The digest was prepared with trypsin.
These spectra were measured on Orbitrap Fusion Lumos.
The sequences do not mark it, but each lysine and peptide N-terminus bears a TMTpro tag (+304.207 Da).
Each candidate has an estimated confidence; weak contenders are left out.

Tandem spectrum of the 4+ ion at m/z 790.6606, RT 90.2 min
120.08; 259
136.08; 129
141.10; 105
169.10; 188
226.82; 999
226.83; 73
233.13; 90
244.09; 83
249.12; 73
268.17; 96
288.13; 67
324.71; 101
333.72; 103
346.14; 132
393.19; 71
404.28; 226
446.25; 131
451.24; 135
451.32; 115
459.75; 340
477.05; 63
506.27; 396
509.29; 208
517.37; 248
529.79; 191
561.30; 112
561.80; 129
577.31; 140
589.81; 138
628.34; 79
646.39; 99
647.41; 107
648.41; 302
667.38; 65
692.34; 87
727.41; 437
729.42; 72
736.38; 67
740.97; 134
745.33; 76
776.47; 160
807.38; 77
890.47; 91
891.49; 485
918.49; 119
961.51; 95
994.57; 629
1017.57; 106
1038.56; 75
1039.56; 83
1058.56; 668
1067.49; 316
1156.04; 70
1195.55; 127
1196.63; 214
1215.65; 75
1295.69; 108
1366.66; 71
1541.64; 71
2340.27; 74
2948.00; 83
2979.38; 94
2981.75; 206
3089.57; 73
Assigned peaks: 506.27 is y4, 807.38 is y6 +WD, 1067.49 is y8 +PY, 1195.55 is y10 +GA, 404.28 is b1 +V, 646.39 is b3 +QN, 918.49 is b6 +TNG, 1017.57 is b7 +V, 729.42 is b4-H2O, 120.08 is imm. F, 136.08 is imm. Y
Proposed peptide: VQNTNGVYVVPAFTGLGAPYWDPYAR
ID confidence: very likely
Modifications: only the fixed ones; Formula: C142[13C]7H216N34[15N]2O40; Precursor error: -0.5 ppm; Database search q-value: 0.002